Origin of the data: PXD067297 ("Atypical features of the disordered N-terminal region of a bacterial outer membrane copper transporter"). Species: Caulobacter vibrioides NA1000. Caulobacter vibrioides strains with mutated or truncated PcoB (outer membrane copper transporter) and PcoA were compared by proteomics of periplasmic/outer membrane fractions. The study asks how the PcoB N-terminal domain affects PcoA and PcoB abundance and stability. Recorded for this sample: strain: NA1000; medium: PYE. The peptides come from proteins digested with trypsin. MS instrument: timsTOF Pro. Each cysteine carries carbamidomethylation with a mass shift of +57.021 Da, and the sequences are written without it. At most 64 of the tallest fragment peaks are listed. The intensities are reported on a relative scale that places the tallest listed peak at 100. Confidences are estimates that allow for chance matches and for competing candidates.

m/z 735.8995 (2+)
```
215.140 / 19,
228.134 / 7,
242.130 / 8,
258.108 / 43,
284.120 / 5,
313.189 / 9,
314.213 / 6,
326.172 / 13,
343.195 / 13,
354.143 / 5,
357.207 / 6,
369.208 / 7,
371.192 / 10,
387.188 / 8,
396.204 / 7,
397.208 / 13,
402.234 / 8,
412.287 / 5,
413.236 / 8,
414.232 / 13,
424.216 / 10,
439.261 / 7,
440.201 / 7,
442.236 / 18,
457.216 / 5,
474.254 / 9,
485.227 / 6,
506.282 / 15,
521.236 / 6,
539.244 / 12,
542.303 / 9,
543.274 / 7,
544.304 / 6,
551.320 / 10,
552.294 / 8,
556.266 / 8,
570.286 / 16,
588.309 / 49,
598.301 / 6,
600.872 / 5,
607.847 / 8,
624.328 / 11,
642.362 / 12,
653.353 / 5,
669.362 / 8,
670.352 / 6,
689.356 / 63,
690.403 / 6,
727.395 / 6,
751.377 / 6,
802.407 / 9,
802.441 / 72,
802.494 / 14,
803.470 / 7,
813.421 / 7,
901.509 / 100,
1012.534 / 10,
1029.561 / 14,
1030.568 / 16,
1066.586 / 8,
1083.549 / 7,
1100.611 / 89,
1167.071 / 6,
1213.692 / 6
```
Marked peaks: 215.14: int. IT | 228.13: int. QV | 258.11: b3 | 313.19: int. IAQ | 343.20: a4 | 371.19: b4 | 424.22: b5-H2O | 506.28: y9-H2O++ | 570.29: b6 | 588.31: y5 | 669.36: b7 | 689.36: y6 | 802.44: y7 | 901.51: y8 | 1012.53: y9-NH3 | 1029.56: y9 | 1030.57: y9 iso1 | 1100.61: y10 | 1213.69: y11
Rank 1: GAEIAQVITGNLER (confident)
Modifications: none | Elemental formula: C62H107N19O22 | Precursor error: +0.4 ppm | Share of listed intensity explained: 61% | Backbone bonds with an ion: 7 of 13 | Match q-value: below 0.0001 | Species: Caulobacter vibrioides | Observed mass: 1469.784 Da | Residues whose order the peaks leave open: G1-E3, G10-R14